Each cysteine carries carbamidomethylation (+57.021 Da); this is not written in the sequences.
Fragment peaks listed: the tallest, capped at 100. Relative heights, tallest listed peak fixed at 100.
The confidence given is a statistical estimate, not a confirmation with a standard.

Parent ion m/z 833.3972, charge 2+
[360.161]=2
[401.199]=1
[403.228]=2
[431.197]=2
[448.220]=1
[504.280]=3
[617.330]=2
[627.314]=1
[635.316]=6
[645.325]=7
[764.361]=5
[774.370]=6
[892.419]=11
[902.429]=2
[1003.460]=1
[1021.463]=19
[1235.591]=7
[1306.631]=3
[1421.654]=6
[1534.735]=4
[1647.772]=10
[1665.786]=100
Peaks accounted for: 360.16 -> b3+; 403.23 -> y3+; 431.20 -> b4+; 504.28 -> y4+; 617.33 -> a5+; 627.31 -> b5-H2O+; 635.32 -> y5+; 645.33 -> b5+; 764.36 -> y6+; 774.37 -> b6+; 892.42 -> y7+; 902.43 -> b7+; 1003.46 -> y8-H2O+; 1021.46 -> y8+; 1235.59 -> y9+; 1306.63 -> y10+; 1421.65 -> y11+; 1534.74 -> y12+; 1665.79 -> precursor+
Peptide: MLDAK(+86.04)EQEMTEVR (prob. 0.90)
Precursor error: +2.9 ppm
Explained intensity: 94%
Bond coverage: 10 of 12
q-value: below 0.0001
Source protein: Lamin-B2 (Lmnb2, P21619)
Location: 330-342
Species: Mus musculus
Observed mass: 1664.780 Da

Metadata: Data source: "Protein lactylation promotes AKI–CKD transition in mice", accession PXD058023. Taxon: Mus musculus. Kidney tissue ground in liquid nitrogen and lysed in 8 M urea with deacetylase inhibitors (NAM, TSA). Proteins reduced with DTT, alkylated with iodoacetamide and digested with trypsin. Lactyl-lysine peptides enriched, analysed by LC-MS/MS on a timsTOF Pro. Conditions of this sample: material: kidney. Proteolysis: trypsin. Run on timsTOF Pro. The software merged each recognised isotope cluster into one peak at charge 1.